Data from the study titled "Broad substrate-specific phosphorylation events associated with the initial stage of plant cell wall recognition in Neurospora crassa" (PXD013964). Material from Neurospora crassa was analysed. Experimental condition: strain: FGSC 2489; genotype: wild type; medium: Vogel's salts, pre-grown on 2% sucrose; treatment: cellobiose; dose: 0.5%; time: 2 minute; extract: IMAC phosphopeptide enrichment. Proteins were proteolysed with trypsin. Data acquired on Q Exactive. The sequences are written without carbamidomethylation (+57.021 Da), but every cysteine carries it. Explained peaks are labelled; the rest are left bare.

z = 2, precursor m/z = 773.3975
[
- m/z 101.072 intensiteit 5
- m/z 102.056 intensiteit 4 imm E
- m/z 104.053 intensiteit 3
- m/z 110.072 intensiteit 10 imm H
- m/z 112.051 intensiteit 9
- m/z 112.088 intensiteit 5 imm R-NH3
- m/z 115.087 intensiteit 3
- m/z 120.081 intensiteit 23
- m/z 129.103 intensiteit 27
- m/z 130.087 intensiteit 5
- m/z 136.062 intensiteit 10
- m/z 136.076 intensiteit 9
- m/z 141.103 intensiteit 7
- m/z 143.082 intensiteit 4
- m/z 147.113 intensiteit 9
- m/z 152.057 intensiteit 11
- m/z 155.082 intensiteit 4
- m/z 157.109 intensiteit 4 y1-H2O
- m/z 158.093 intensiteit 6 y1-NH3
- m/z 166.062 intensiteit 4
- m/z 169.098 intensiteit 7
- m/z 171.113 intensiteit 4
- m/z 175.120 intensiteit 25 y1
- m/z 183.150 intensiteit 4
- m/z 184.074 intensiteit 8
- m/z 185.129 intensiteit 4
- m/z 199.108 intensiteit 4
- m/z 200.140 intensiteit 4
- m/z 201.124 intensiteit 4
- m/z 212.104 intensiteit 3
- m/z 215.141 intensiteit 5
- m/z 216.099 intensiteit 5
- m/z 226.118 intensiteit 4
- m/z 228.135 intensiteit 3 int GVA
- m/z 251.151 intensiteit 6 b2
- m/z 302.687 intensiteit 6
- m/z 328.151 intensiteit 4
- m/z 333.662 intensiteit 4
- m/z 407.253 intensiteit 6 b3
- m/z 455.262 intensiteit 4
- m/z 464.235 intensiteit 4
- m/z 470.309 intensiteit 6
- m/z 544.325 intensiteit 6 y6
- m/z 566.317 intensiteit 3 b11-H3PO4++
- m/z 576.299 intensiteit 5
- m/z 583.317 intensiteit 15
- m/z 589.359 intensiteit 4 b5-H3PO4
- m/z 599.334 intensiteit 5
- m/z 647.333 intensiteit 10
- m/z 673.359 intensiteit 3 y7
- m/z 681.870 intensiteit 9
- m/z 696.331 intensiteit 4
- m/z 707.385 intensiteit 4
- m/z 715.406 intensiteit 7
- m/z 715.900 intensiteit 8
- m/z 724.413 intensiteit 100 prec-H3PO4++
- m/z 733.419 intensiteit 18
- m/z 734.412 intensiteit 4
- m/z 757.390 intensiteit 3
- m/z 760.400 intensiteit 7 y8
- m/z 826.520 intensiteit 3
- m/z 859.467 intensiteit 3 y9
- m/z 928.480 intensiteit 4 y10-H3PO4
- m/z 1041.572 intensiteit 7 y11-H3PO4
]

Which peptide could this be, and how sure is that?
LHRLS(ph)VSEGVAAAR - 0.99

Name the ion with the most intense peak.
The ion observed at m/z 724.413 is prec-H3PO4++. It represents the whole peptide after loss of phosphoric acid.

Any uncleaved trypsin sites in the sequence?
1, C-terminal to R3.